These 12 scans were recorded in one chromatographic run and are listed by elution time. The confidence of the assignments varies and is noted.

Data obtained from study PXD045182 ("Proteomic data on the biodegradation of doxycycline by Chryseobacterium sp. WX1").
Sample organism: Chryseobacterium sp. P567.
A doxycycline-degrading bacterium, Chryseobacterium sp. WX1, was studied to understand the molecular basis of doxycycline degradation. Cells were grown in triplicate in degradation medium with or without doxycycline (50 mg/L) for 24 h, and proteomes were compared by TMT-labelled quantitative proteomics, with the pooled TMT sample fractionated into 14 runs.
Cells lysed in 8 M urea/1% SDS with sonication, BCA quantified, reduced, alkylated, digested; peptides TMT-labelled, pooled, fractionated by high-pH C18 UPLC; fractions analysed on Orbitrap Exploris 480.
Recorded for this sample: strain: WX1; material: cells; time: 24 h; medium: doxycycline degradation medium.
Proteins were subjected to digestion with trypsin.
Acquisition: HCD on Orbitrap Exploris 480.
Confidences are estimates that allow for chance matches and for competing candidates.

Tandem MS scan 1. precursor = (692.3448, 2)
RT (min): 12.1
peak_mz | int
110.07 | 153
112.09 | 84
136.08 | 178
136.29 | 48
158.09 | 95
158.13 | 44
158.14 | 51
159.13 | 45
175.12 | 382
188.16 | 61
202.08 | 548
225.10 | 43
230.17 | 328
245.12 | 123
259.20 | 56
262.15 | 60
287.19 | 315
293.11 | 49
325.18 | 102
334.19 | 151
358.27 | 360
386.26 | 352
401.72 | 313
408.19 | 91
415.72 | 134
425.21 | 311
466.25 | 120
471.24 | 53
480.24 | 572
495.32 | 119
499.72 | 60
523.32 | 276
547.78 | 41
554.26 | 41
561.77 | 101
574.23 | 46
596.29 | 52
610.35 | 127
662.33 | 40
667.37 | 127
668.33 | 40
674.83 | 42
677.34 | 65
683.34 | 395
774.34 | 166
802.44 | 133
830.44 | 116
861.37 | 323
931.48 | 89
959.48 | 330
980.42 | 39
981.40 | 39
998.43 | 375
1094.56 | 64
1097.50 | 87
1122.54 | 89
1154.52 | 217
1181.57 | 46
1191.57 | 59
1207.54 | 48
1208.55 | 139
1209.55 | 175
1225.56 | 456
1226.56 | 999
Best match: [TMT6plex]-GVHSGYEYSR [99%]
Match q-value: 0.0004; Termini: one end was not made by the enzyme
Assignments: {"imm(H)": 110.07, "imm(R-NH3)": 112.09, "imm(Y)": 136.08, "y1-NH3": 158.09, "y1": 175.12, "internal-HS": 225.10, "whole tag": 230.17, "y2-NH3": 245.12, "a1": 259.20, "y2": 262.15, "b1": 287.19, "internal-YE": 293.11, "b5-H2O++": 325.18, "b5++": 334.19, "a2": 358.27, "b2": 386.26, "y3-NH3": 408.19, "b6++": 415.72, "y3": 425.21, "b7-H2O++": 471.24, "b7++": 480.24, "a3": 495.32, "y8++": 499.72, "b3": 523.32, "y4": 554.26, "b8++": 561.77, "b9-H2O++": 596.29, "b4": 610.35, "b5": 667.37, "precursor-H2O++": 683.34, "y6": 774.34, "a6": 802.44, "b6": 830.44, "y7": 861.37, "a7": 931.48, "b7": 959.48, "y8-H2O": 980.42, "y8-NH3": 981.40, "y8": 998.43, "y9": 1097.50, "b8": 1122.54, "b9-H2O": 1191.57}

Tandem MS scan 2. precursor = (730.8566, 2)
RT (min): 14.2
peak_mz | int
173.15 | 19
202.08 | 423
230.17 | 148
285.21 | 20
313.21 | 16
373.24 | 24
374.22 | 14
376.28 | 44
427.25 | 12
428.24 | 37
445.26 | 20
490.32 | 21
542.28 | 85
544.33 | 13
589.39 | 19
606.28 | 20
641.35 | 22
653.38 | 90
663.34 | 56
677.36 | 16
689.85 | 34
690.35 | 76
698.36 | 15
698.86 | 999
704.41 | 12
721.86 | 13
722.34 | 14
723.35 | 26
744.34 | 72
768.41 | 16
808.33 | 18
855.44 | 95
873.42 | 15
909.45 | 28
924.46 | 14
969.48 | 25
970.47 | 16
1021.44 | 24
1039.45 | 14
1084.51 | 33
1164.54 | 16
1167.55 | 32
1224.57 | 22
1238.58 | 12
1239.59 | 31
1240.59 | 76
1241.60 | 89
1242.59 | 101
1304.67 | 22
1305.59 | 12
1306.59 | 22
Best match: [TMT6plex]-M[Oxidation]NN[Deamidated]SDYNK[TMT6plex] [55%]; alternatively [TMT6plex]-M[Oxidation]N[Deamidated]NSDYNK[TMT6plex] [35%]
The fragments leave the site open.
Assignments (best match): {"whole tag": 230.17, "y1": 376.28, "b2-CH4SO": 427.25, "y2": 490.32, "b3-CH4SO": 542.28, "b3": 606.28, "y3": 653.38, "precursor-CH4SO++": 698.86, "precursor-H2O++": 721.86, "precursor-NH3++": 722.34, "b5-CH4SO": 744.34, "y4": 768.41, "b5": 808.33, "y5": 855.44, "y6": 970.47, "b7-CH4SO": 1021.44, "y7": 1084.51}

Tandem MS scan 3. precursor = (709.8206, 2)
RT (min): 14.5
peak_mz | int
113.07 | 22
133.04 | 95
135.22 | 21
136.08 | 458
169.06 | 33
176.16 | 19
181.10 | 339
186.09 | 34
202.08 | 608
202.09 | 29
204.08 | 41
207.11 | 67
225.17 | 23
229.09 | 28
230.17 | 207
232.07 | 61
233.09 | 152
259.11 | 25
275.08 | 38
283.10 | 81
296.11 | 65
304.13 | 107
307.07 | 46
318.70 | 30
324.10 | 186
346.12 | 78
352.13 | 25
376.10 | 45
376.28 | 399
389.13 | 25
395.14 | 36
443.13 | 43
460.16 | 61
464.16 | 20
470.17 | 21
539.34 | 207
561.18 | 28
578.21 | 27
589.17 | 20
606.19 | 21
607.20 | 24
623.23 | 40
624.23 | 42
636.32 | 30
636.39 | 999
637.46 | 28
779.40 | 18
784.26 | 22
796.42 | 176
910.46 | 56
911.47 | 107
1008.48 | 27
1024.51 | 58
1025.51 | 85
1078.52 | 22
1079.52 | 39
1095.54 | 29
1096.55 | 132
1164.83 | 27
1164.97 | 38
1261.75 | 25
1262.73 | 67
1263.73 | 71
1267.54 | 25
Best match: YC[Carbamidomethyl]ANNC[Carbamidomethyl]PYK[TMT6plex] [99%]
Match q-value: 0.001
Assignments: {"imm(C(cam))": 133.04, "imm(Y)": 136.08, "internal-AN": 186.09, "internal-C[Carbamidomethyl]A-CO": 204.08, "internal-NN": 229.09, "whole tag": 230.17, "internal-C[Carbamidomethyl]A": 232.07, "internal-NC[Carbamidomethyl]": 275.08, "a2": 296.11, "b2": 324.10, "internal-C[Carbamidomethyl]AN": 346.12, "y1": 376.28, "internal-NNC[Carbamidomethyl]": 389.13, "b3": 395.14, "internal-C[Carbamidomethyl]ANN": 460.16, "y2": 539.34, "b5-NH3": 606.19, "b5": 623.23, "y3": 636.39, "y4-NH3": 779.40, "y4": 796.42, "y5": 910.46, "y6": 1024.51, "y7-NH3": 1078.52, "y7": 1095.54}

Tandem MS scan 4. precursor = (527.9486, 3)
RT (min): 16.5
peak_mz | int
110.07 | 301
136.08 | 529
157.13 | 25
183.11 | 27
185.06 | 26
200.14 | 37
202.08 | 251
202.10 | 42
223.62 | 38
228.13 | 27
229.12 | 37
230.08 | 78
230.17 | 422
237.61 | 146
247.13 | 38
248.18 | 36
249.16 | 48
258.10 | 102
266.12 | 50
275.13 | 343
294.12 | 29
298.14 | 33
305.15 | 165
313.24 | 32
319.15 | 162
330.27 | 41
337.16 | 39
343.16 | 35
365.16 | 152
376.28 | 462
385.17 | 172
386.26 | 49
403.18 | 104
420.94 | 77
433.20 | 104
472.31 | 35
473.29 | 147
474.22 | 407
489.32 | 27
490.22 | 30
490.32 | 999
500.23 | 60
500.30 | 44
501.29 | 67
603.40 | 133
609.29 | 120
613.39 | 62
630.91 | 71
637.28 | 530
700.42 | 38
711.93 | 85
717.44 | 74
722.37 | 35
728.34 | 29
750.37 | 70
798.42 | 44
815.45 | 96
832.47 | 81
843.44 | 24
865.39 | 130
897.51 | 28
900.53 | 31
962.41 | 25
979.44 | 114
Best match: HHQAYIDNLNK[TMT6plex] [99%]
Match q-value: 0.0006
Assignments: {"imm(H)": 110.07, "imm(Y)": 136.08, "internal-NL-CO": 200.14, "b3++": 202.10, "internal-NL": 228.13, "internal-ID": 229.12, "internal-DN": 230.08, "whole tag": 230.17, "b4++": 237.61, "a2": 247.13, "internal-HQ": 266.12, "b2": 275.13, "b5++": 319.15, "internal-HQA": 337.16, "internal-IDN": 343.16, "y1": 376.28, "b3-H2O": 385.17, "b3": 403.18, "b7++": 433.20, "y2-H2O": 472.31, "b4": 474.22, "b8++": 490.22, "y2": 490.32, "internal-HQAY": 500.23, "y3": 603.40, "a5": 609.29, "b5": 637.28, "y4-NH3": 700.42, "y4": 717.44, "a6": 722.37, "b6": 750.37, "y5-NH3": 815.45, "y5": 832.47, "b7": 865.39, "b8-NH3": 962.41, "b8": 979.44}

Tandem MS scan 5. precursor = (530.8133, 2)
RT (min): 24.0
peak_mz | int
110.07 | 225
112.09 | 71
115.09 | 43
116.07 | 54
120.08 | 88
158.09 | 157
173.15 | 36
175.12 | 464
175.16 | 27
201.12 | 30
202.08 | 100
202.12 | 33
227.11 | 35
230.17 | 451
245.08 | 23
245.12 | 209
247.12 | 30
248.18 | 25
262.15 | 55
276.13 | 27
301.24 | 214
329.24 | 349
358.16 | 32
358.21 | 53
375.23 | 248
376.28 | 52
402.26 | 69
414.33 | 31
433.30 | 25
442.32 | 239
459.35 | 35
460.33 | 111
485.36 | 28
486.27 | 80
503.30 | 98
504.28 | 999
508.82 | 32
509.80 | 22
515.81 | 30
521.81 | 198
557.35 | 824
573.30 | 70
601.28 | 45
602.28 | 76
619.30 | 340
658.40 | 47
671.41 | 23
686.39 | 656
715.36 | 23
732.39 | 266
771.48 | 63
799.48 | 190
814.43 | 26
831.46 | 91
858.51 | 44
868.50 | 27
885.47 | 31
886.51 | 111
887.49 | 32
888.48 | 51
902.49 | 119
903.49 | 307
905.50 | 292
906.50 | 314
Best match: [TMT6plex]-VLN[Deamidated]ELSR [99%]
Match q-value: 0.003
Assignments: {"imm(R-NH3)": 112.09, "y1-NH3": 158.09, "y1": 175.12, "internal-LS": 201.12, "whole tag": 230.17, "internal-N[Deamidated]E": 245.08, "y2-NH3": 245.12, "y2": 262.15, "a1": 301.24, "b1": 329.24, "internal-LN[Deamidated]E": 358.16, "y3-NH3": 358.21, "y3": 375.23, "a2": 414.33, "b2": 442.32, "y4-H2O": 486.27, "y4": 504.28, "precursor-H2O++": 521.81, "b3": 557.35, "y5-NH3": 602.28, "y5": 619.30, "a4": 658.40, "b4": 686.39, "y6-NH3": 715.36, "y6": 732.39, "a5": 771.48, "b5": 799.48, "a6": 858.51, "b6-H2O": 868.50, "b6": 886.51}

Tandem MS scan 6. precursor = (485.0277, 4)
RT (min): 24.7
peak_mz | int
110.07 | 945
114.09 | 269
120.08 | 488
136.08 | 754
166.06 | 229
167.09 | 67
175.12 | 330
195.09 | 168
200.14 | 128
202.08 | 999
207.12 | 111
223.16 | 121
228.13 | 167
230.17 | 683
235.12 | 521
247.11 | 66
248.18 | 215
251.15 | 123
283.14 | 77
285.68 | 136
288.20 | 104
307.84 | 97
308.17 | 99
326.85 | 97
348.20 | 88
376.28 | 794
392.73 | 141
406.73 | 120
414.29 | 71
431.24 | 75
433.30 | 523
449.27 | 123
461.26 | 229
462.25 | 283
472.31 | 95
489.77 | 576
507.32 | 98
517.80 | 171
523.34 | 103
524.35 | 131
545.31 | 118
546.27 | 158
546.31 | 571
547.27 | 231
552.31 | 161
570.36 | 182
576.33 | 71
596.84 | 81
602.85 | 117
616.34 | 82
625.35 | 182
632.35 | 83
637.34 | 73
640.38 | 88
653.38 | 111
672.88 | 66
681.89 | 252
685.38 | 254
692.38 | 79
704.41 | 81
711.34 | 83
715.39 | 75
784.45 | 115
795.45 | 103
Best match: [TMT6plex]-APIVTVM[Oxidation]GHVDHGK[TMT6plex] with an M+2 precursor [98%]
Assignments: {"imm(H)": 110.07, "whole tag": 230.17, "y3++": 285.68, "y6+++": 307.84, "y7+++": 326.85, "y1": 376.28, "y5++": 392.73, "y2": 433.30, "y6++": 461.26, "y7++": 489.77, "y3": 570.36, "b9++": 576.33, "y4": 685.38, "y5": 784.45}

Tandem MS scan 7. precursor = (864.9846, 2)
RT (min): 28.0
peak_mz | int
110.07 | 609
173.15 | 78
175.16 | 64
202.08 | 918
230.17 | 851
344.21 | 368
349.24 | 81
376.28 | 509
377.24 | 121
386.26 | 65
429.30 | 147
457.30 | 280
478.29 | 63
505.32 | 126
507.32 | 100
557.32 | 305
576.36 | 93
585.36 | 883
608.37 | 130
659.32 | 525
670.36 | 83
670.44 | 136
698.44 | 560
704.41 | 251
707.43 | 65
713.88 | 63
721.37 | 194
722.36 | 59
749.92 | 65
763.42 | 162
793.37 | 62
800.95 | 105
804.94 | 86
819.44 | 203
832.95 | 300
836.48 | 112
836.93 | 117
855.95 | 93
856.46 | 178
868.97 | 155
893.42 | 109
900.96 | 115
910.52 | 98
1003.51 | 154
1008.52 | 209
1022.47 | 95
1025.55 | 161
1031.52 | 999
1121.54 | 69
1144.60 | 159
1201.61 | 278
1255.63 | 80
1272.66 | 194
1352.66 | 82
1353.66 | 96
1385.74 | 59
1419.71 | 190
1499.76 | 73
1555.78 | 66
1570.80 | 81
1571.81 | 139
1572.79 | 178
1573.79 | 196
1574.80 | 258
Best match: [TMT6plex]-NIQIPDDQAEK[TMT6plex] [90%]
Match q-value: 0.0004; Termini: one end was not made by the enzyme
Assignments: {"whole tag": 230.17, "b1": 344.21, "y1": 376.28, "a2": 429.30, "b2": 457.30, "y2": 505.32, "y3": 576.36, "b3": 585.36, "a4": 670.44, "b4": 698.44, "y4": 704.41, "y5": 819.44, "precursor-NH3++": 856.46, "b6": 910.52, "b7-NH3": 1008.52, "b7": 1025.55, "y7": 1031.52, "y8": 1144.60, "y9-NH3": 1255.63, "y9": 1272.66, "y10": 1385.74}

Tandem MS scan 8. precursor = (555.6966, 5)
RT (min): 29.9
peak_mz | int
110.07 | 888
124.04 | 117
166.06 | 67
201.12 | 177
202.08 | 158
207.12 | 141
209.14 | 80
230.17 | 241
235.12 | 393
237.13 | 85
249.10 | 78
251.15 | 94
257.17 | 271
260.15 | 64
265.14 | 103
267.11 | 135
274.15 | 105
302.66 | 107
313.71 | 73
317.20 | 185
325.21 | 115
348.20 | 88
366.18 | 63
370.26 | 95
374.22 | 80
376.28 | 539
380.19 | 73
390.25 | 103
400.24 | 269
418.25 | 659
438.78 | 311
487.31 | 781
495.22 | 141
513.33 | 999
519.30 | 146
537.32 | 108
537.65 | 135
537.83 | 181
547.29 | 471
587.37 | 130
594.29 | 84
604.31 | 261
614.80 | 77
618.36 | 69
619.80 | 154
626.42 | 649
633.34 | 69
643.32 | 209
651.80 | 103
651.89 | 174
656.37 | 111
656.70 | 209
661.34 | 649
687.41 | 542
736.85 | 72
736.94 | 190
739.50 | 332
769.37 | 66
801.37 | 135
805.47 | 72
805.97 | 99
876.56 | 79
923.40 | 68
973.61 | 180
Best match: [TMT6plex]-STEGGM[Oxidation]DIEHVAEVTPHLIHK[TMT6plex] [99%]
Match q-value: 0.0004; Termini: one end was not made by the enzyme
Assignments: {"imm(H)": 110.07, "internal-VT": 201.12, "internal-PH-CO": 207.12, "internal-HV-CO": 209.14, "whole tag": 230.17, "internal-PH": 235.12, "internal-HV": 237.13, "internal-EH-H2O": 249.10, "internal-HL": 251.15, "y2++": 257.17, "internal-EH": 267.11, "y3++": 313.71, "b1": 317.20, "y6+++": 325.21, "internal-PHL": 348.20, "internal-EHV": 366.18, "y4++": 370.26, "y1": 376.28, "internal-IEH": 380.19, "a2": 390.25, "b2-H2O": 400.24, "b2": 418.25, "y5++": 438.78, "y6++": 487.31, "internal-DIEH": 495.22, "y2": 513.33, "a3": 519.30, "y12+++": 537.32, "y12+++ isotope": 537.65, "y7++": 537.83, "b3": 547.29, "y8++": 587.37, "b4": 604.31, "y3": 626.42, "a5": 633.34, "b5-H2O": 643.32, "b10++": 651.80, "y9++": 651.89, "y15+++": 656.37, "y15+++ isotope": 656.70, "b5": 661.34, "y10++": 687.41, "b12++": 736.85, "y11++": 736.94, "y4": 739.50, "b13++": 801.37, "y12++": 805.47, "y12++ isotope": 805.97, "y5": 876.56, "b7": 923.40, "y6": 973.61}

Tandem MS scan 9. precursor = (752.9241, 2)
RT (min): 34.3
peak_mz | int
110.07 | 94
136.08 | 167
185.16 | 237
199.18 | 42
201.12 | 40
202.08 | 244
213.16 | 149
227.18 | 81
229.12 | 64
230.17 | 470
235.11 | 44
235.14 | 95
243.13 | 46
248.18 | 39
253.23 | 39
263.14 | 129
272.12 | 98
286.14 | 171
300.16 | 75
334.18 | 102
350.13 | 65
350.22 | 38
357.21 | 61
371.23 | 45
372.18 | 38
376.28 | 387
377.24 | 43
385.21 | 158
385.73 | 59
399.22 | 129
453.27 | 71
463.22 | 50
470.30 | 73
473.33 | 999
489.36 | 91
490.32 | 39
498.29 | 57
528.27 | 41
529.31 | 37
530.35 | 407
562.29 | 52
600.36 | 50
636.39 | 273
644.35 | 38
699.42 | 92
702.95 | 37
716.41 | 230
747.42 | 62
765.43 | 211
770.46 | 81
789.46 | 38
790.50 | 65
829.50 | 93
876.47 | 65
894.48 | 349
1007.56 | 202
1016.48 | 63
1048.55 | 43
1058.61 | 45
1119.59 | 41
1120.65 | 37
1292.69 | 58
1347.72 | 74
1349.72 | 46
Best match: LVGDLLEEYPK[TMT6plex] [99%]
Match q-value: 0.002
Assignments: {"imm(Y)": 136.08, "a2": 185.16, "internal-LL-CO": 199.18, "internal-DL-CO": 201.12, "b2": 213.16, "internal-LL": 227.18, "internal-DL": 229.12, "whole tag": 230.17, "internal-LE": 243.13, "internal-VGD": 272.12, "internal-GDL": 286.14, "a4": 357.21, "internal-LEE": 372.18, "y1": 376.28, "b4": 385.21, "internal-GDLL": 399.22, "a5": 470.30, "y2": 473.33, "b5": 498.29, "y3": 636.39, "y4-H2O": 747.42, "y4": 765.43, "y5-H2O": 876.47, "y5": 894.48, "y6": 1007.56, "y7": 1120.65, "y9": 1292.69}

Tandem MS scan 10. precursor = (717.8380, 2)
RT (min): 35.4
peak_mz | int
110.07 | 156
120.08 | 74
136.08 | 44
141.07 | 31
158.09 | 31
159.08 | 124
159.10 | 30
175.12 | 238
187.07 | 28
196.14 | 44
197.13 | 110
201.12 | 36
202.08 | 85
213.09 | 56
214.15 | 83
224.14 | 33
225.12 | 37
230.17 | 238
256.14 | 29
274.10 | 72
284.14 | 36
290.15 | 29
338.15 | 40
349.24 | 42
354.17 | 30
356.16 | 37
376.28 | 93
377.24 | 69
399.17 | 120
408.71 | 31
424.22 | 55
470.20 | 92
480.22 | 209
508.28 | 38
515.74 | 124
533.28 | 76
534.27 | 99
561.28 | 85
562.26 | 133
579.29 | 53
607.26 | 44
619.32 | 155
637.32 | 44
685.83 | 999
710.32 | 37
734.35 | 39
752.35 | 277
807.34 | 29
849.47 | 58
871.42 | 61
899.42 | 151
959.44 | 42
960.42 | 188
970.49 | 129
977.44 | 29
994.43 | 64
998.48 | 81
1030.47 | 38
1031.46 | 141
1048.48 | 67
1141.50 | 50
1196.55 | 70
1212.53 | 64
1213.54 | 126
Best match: [TMT6plex]-FMEDFVM[Oxidation]DR [90%]
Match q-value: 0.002
Assignments: {"imm(F)": 120.08, "y1-NH3": 158.09, "y1": 175.12, "whole tag": 230.17, "y2": 290.15, "a1": 349.24, "b1": 377.24, "b2": 508.28, "y5-CH4SO": 619.32, "b3": 637.32, "precursor-CH4SO++": 685.83, "y6-CH4SO": 734.35, "b4": 752.35, "a5": 871.42, "b5": 899.42, "a6": 970.49, "y8-CH4SO": 994.43, "b6": 998.48, "b8-CH4SO": 1196.55}

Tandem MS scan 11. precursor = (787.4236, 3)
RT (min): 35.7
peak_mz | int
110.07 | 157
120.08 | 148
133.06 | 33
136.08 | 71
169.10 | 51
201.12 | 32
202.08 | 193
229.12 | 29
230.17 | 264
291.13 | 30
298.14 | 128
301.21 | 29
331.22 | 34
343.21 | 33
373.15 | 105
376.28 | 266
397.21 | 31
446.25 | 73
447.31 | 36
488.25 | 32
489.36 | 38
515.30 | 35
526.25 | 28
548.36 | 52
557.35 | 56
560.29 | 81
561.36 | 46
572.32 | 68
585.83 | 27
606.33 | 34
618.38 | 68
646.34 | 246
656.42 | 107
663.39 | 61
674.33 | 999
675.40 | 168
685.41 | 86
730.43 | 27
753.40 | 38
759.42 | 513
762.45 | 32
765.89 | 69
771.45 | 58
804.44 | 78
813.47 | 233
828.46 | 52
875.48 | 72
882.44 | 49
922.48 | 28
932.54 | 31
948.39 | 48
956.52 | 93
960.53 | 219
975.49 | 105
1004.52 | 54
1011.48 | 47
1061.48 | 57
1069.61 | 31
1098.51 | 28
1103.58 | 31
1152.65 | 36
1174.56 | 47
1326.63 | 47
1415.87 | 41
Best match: [TMT6plex]-AVDGIQFPAEVEAEGGGQK[TMT6plex] [99%]
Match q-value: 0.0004; Termini: one end was not made by the enzyme
Assignments: {"imm(F)": 120.08, "whole tag": 230.17, "internal-PAE": 298.14, "b1": 301.21, "y1": 376.28, "internal-PAEV": 397.21, "b3": 515.30, "internal-PAEVE": 526.25, "y3": 561.36, "b4": 572.32, "y4": 618.38, "y5": 675.40, "b5": 685.41, "y6": 804.44, "b6": 813.47, "y7": 875.48, "a7": 932.54, "b7": 960.53, "y8": 1004.52, "y9": 1103.58}

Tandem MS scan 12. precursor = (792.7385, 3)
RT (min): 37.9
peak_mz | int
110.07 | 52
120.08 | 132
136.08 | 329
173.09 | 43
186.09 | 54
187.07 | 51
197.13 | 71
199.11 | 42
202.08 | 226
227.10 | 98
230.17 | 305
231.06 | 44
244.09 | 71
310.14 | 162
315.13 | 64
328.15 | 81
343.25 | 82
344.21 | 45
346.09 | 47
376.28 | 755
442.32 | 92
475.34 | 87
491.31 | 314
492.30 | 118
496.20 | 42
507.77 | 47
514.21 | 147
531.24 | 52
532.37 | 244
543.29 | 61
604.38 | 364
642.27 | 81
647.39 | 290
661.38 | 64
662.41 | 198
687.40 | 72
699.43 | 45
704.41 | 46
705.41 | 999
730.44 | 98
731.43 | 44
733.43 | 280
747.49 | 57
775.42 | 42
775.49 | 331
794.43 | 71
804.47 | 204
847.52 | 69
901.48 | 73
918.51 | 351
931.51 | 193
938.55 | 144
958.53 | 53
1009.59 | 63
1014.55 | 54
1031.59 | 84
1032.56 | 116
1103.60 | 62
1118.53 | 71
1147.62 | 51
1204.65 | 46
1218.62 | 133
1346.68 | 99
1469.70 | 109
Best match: [TMT6plex]-IVYGLYADDDDLM[Oxidation]N[Deamidated]GVK[TMT6plex] [90%]
Assignments: {"imm(Y)": 136.08, "whole tag": 230.17, "b1": 343.25, "internal-DDD": 346.09, "y1": 376.28, "b2": 442.32, "y2": 475.34, "y3": 532.37, "y4": 647.39, "b4": 662.41, "a5": 747.49, "b5": 775.49, "y5": 794.43, "b6": 938.55, "b7": 1009.59, "b11": 1469.70}